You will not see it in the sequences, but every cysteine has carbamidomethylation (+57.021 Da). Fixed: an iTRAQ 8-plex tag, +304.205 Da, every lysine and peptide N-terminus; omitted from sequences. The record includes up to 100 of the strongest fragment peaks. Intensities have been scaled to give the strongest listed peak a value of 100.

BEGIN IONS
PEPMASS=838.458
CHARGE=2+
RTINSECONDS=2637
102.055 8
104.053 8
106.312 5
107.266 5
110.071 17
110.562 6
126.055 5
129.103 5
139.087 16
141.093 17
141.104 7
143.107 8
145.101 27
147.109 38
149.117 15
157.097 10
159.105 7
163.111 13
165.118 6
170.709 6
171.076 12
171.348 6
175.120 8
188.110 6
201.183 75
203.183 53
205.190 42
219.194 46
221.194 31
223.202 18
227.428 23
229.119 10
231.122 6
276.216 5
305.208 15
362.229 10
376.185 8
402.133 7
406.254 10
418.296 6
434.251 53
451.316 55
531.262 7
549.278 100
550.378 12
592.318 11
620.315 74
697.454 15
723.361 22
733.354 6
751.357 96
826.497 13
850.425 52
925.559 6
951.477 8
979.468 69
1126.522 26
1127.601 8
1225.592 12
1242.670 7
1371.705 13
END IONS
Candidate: EDAMVEFVK (99%)
Elemental formula: C61[13C]14H122N16[15N]2O22S; Calculated mass: 1674.9112 Da; Backbone bonds with an ion: 8 of 8; Observed mass: 1674.901 Da
Fragment annotation:
- immonium E, 102.055
- immonium M, 104.053
- VEF internal, 376.185
- a1, 406.254
- b1, 434.251
- y1, 451.316
- b2-H2O, 531.262
- b2, 549.278
- y2, 550.378
- a3, 592.318
- b3, 620.315
- y3, 697.454
- a4, 723.361
- b4-H2O, 733.354
- b4, 751.357
- y4, 826.497
- b5, 850.425
- y5, 925.559
- a6, 951.477
- b6, 979.468
- b7, 1126.522
- b8, 1225.592
- y8, 1242.670

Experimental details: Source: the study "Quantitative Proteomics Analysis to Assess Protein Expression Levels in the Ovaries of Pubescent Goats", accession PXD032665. Species: Capra hircus. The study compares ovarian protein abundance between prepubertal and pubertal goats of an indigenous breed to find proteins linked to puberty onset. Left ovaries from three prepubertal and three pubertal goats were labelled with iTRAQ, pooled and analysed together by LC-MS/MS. Recorded for this sample: strain: Anhui white goat; material: ovary; itraq mix: prepubertal and pubertal ovaries. The digest was prepared with trypsin. MS instrument: Q Exactive HF.